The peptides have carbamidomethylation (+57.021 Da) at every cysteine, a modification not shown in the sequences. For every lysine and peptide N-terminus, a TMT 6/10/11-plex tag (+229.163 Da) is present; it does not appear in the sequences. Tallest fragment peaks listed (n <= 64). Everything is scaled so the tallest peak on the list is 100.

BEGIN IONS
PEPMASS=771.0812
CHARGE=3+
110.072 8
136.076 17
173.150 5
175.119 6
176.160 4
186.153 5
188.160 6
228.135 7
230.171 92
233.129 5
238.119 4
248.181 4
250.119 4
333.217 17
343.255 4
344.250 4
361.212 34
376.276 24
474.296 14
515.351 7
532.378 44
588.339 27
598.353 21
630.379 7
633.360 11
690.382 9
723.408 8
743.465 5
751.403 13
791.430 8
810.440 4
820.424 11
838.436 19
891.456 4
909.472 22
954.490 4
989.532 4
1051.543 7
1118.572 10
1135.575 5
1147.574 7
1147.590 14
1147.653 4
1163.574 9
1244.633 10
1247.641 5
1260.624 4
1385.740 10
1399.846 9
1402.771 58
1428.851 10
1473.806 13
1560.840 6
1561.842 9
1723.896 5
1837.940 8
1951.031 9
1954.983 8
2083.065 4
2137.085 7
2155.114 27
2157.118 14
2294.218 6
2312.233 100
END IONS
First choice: MLNYSAPSAGGCLLDRK
Certainty: 99%
PTMs: only the fixed ones
Formula: C94[13C]8H169N25[15N]2O29S2
Monoisotopic mass: 2310.2230 Da
Precursor mass error: -0.5 ppm
Share of listed intensity explained: 58%
Matched peaks:
- y1, 376.28
- y2, 532.38
- y8, 1147.65
- y11, 1402.77
- y12, 1473.81
- y13, 1560.84
- y14, 1723.90
- y15, 1837.94
- y16, 1951.03
- b1, 361.21
- b2, 474.30
- b3, 588.34
- b4, 751.40
- b5, 838.44
- b6, 909.47
- y2-NH3, 515.35
- y3-NH3, 630.38
- y4-NH3, 743.47
- y11-NH3, 1385.74
- b5-H2O, 820.42
- b6-H2O, 891.46
- b9-NH3, 1147.57
- b11-H2O, 1260.62
- a1, 333.22
- a4, 723.41
- a5, 810.44
- LN internal, 228.14
- imm. Y, 136.08
- cleaved tag, 230.17
- y13 isotope, 1561.84

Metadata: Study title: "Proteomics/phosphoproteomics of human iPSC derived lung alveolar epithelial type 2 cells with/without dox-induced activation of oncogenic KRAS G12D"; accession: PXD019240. The specimen is from Homo sapiens. Experimental condition: strain: iPSC line with NKX2-1 GFP and SFTPC tdTomato reporters; material: iPSC-derived alveolar epithelial type 2 cells; genotype: doxycycline-inducible KRAS G12D in AAVS1; extract: whole proteome; tmt mix: doxycycline vs vehicle. Protease used: trypsin. Tandem mass spectra were obtained on Q Exactive HF-X. Fragments with a clear isotope pattern were recalculated as singly charged ions.